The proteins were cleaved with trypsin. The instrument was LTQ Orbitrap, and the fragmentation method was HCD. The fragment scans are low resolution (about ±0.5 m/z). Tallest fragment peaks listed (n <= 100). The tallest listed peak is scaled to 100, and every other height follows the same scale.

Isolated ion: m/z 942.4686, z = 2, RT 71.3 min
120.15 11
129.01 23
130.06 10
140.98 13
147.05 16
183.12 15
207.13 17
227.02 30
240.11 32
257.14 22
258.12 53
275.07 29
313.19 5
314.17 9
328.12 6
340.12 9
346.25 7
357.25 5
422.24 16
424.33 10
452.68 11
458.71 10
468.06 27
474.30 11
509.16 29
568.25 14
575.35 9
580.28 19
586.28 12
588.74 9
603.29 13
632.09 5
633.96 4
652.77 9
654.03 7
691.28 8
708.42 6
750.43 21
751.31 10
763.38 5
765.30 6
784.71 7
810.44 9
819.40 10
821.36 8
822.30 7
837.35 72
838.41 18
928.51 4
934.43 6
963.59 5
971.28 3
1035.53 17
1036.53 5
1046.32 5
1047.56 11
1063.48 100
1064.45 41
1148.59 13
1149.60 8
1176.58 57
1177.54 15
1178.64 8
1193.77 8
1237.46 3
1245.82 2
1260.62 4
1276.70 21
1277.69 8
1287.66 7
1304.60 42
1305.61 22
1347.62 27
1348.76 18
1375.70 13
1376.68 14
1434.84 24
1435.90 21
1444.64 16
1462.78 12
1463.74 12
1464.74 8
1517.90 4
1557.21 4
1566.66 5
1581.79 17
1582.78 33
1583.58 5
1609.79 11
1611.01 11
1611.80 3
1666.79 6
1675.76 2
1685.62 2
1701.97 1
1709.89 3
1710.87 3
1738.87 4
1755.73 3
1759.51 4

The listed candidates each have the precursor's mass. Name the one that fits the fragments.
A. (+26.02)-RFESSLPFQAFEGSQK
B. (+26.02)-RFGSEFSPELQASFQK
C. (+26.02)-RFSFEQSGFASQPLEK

Option B: (+26.02)-RFGSEFSPELQASFQK.

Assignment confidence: fairly high
Fragment matches:
imm F 120.15
y1 147.05
b1 183.12
y2-H2O 257.14
y2-NH3 258.12
y2 275.07
b2-NH3 313.19
y3 422.24
b4 474.30
y4 509.16
y10(2+) 568.25
a5 575.35
y5 580.28
b5-NH3 586.28
b10(2+) 588.74
b5 603.29
b11(2+) 652.77
y6-NH3 691.28
y6 708.42
b6 750.43
b6+i 751.31
b7-H2O 819.40
y7 821.36
b7 837.35
b7+i 838.41
b8 934.43
b9-NH3 1046.32
y9 1047.56
b9 1063.48
b9+i 1064.45
a10 1148.59
b10 1176.58
b10+i 1177.54
b11-NH3 1287.66
b11 1304.60
b11+i 1305.61
a12 1347.62
b12 1375.70
b13-H2O 1444.64
b13 1462.78
b13+i 1463.74
a14 1581.79
b14 1609.79
a15 1709.89